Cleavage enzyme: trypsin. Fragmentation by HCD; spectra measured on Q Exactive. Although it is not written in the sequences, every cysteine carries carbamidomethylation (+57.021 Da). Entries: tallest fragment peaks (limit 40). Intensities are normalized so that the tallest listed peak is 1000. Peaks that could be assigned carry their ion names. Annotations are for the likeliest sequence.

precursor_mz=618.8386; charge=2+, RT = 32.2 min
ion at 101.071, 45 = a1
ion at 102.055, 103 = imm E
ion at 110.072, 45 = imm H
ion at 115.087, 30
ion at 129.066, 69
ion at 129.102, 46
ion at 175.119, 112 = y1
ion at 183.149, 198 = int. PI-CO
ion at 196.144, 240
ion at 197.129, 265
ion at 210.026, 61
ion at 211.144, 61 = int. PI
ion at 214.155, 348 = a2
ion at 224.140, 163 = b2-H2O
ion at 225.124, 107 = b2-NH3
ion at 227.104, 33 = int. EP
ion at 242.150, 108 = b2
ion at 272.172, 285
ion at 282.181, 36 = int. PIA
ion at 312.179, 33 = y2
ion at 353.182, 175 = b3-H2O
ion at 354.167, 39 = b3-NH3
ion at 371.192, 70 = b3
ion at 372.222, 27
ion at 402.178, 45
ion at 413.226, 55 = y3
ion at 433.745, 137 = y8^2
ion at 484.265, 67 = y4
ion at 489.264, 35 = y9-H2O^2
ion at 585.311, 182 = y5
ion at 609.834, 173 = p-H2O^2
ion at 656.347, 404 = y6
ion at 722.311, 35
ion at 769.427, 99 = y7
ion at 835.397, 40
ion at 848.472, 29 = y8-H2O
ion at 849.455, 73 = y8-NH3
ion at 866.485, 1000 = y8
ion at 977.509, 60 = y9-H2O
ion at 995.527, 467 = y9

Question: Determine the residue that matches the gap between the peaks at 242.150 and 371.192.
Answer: A difference of 129.042 is observed; it matches glutamate (E), residue mass 129.043.

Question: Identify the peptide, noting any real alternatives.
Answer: QIEPIATATHR
Match probability: 0.99

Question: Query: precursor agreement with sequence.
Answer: From the calculated m/z, 618.8384, an error of +0.3 ppm follows.

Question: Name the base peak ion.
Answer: m/z 866.485 = y8; the last 8 residues (PIATATHR), charge 1+.

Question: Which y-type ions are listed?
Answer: y1, y2, y3, y4, y5, y6, y7, y8 and y9.